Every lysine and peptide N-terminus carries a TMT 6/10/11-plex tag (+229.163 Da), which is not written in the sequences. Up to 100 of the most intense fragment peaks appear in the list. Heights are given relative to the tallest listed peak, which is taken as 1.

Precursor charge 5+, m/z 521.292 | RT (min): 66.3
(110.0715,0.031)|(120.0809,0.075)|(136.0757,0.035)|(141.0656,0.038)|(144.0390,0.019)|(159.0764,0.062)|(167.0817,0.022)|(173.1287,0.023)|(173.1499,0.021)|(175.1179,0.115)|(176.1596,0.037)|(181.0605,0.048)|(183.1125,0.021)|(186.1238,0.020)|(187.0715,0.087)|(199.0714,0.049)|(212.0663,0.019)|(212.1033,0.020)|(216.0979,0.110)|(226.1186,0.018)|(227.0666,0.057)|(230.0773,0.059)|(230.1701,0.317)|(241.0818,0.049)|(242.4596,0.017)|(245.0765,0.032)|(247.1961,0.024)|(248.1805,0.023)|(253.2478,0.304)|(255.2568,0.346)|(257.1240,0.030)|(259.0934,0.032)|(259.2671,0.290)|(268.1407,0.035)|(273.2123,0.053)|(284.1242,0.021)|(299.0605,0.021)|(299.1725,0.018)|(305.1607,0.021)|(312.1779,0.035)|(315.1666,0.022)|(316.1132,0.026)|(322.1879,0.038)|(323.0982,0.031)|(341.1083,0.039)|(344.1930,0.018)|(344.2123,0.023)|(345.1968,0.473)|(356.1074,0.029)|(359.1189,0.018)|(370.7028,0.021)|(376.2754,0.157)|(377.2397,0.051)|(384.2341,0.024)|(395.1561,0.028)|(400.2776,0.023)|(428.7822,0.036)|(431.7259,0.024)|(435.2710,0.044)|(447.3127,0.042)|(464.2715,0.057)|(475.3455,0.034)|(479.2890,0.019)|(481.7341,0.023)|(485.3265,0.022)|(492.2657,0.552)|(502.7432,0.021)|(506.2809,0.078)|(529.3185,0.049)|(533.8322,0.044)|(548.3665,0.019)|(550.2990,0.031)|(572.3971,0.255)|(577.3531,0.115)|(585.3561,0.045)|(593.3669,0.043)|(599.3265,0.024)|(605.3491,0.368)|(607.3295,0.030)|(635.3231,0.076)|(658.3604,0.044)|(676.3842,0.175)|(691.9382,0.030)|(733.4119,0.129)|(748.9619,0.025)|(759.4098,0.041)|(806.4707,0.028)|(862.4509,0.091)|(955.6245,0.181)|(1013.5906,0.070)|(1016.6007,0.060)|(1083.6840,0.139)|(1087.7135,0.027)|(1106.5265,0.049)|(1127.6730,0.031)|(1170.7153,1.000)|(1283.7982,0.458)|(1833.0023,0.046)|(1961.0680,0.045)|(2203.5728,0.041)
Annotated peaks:
m/z 376.2754: y1 +K
m/z 475.3455: y2 +V
m/z 572.3971: y3 +P
m/z 428.7822: y5^2+ +QR
m/z 955.6245: y6 +V
m/z 1083.6840: y7 +Q
m/z 1170.7153: y8 +S
m/z 1283.7982: y9 +I
m/z 691.9382: y10^2+ +V
m/z 748.9619: y11^2+ +N
m/z 806.4707: y12^2+ +D
m/z 345.1968: b1 +N(deam)
m/z 492.2657: b2 +F
m/z 605.3491: b3 +L
m/z 676.3842: b4 +A
m/z 733.4119: b5 +G
m/z 862.4509: b6 +E
m/z 1106.5265: b8 +ED
m/z 533.8322: y7-NH3^2+
m/z 464.2715: a2
m/z 577.3531: a3
m/z 159.0764: int. GE-CO
m/z 187.0715: int. GE
m/z 216.0979: int. SQ
m/z 227.0666: int. ED-H2O
m/z 230.0773: int. DN
m/z 241.0818: int. EE-H2O
m/z 245.0765: int. ED
m/z 259.0934: int. EE
m/z 315.1666: int. SQV
m/z 316.1132: int. GEE
m/z 341.1083: int. EDN-H2O
m/z 359.1189: int. EDN
m/z 384.2341: int. VQR
m/z 120.0809: Imm-F
m/z 230.1701: cleaved tag
Possible sequences: {"N(deam)FLAGEEDNVISQVQRPVK": 0.99}
Modifications: deamidation on N1
Chemical formula: C109[13C]8H190N28[15N]2O36
Matched intensity: 64%
Bonds covered: 17 of 18
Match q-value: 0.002
Measured neutral mass: 2601.424 Da

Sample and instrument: Species of origin: Lathyrus oleraceus subsp. oleraceus. Experimental condition: material: seed protein isolate. The digesting enzyme was trypsin. Spectra were acquired on Q Exactive.